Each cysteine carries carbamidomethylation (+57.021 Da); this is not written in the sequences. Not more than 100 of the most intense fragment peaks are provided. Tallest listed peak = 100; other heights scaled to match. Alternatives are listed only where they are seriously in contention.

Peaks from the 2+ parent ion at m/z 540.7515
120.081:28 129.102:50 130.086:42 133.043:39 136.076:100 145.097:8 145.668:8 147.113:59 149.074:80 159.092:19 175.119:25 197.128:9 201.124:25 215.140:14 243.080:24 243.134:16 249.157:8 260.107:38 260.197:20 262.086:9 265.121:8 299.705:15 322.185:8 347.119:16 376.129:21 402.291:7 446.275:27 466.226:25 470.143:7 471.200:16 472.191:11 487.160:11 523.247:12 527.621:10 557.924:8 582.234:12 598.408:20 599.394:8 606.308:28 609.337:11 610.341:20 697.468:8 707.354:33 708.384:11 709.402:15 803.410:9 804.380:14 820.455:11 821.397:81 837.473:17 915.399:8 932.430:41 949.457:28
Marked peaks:
147.113	y1 +K
260.197	y2 +L
446.275	y3 +W
606.308	y4 +C
707.354	y5 +T
821.397	y6 +N
949.457	y7 +Q
260.107	b2 +MQ
129.102	y1-H2O
130.086	y1-NH3
932.430	y7-NH3
466.226	y7-H2O²⁺
243.080	b2-NH3
262.086	internal TC
347.119	internal CW
376.129	internal NTC
133.043	C(cam) immonium
159.092	W immonium
Best match: MQNTCWLK
Posterior probability: 99%
Mods: only the fixed ones; Chemical formula: C46H73N13O13S2; Precursor mass error: -0.7 ppm; Bonds covered: 7 of 7; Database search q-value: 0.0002; Precursor neutral mass: 1079.488 Da

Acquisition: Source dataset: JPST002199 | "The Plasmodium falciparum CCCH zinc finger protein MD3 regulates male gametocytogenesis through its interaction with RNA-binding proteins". The study asks how the CCCH zinc finger protein MD3 controls male gametocyte development in Plasmodium falciparum. Proximity labelling (BioID) of MD3 in gametocytes, followed by mass spectrometry of the biotinylated proteins, was used to map its interaction network. Experimental condition: organism: Plasmodium falciparum. Proteins were subjected to digestion with trypsin. The method of fragmentation was HCD.